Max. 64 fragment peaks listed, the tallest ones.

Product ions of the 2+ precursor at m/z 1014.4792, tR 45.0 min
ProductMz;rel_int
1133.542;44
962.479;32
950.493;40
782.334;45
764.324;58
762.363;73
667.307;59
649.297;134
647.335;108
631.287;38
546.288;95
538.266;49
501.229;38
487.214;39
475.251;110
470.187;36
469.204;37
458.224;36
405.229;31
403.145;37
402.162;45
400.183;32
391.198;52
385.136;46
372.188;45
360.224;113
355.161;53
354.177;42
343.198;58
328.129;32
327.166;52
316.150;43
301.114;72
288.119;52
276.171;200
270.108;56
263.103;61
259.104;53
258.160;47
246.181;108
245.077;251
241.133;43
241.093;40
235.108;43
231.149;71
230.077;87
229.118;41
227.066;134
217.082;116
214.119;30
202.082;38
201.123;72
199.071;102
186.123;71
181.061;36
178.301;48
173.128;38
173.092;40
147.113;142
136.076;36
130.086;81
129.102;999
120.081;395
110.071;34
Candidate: EDFKFDLGNSLDTADNVK
Reliability: firm
Modifications: none | Formula: C88H134N22O33 | Mass error: -2.2 ppm | Explained intensity: 83% | Cleavages seen: 12 of 17 | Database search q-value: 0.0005 | Stretches of unproven order: E1-D2, F3-F5, G8-N9, S10-L11
Peak annotations: 120.081 (immonium F), 129.102 (y1-H2O), 130.086 (y1-NH3), 147.113 (y1), 173.092 (TA internal), 173.128 (SL-CO internal), 186.123 (NV-CO internal), 201.123 (SL internal), 202.082 (NS internal), 214.119 (NV internal), 217.082 (a2), 227.066 (b2-H2O), 229.118 (DL internal), 230.077 (DN internal), 235.108 (DF-CO internal), 241.093 (GNS-H2O internal), 245.077 (b2), 246.181 (y2), 259.104 (GNS internal), 263.103 (DF internal), 270.108 (DTA-H2O internal), 276.171 (FK internal), 288.119 (DTA internal), 301.114 (ADN internal), 316.150 (SLD internal), 343.198 (y3-NH3), 360.224 (y3), 372.188 (LGNS internal), 391.198 (DFK internal), 400.183 (DLGN internal), 402.162 (TADN internal), 403.145 (DTAD internal), 458.224 (y4-NH3), 475.251 (y4), 538.266 (DFKF internal), 546.288 (y5), 647.335 (y6), 649.297 (b5-H2O), 667.307 (b5), 762.363 (y7), 764.324 (b6-H2O), 782.334 (b6), 962.479 (y9), 1133.542 (y11)

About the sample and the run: organism=Scylla paramamosain. The digestion used trypsin. The fragmentation method was HCD, and the measurements were made on Orbitrap Fusion Lumos.